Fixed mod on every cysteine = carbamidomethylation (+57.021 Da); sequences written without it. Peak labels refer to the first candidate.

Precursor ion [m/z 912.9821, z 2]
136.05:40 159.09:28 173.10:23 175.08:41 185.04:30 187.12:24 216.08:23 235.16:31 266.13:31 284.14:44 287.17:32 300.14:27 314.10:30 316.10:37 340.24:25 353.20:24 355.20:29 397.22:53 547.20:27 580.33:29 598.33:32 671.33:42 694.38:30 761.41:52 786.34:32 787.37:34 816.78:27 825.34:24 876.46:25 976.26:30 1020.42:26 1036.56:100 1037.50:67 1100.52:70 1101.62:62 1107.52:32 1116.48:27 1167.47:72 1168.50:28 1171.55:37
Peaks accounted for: 761.41 y7, 1100.52 y10 +PEI, 1171.55 y11 +A, 355.20 b3 +AWP, 159.09 immonium W
Potential peptides:
- AWPSVLAPEIVAM[+15.9949]EPAK [high, 90%]
Monoisotopic mass: 1823.9492 Da
Bond coverage: 4 of 16
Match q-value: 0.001
Source protein: Uncharacterized protein (Tery_0830, Q117T0)
Protein's organism: Trichodesmium erythraeum
Neutral mass: 1823.950 Da
Order not shown by the fragments: A1-P3, S4-L6, P8-I10, V11-K17

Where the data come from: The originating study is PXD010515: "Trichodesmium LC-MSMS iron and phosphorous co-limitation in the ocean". Organism(s): Trichodesmium erythraeum IMS101. Sample details: strain: IMS101. The peptides result from digestion with trypsin. Spectrometer: Orbitrap Fusion. Fragments were measured at unit resolution, so match them within 0.5 m/z.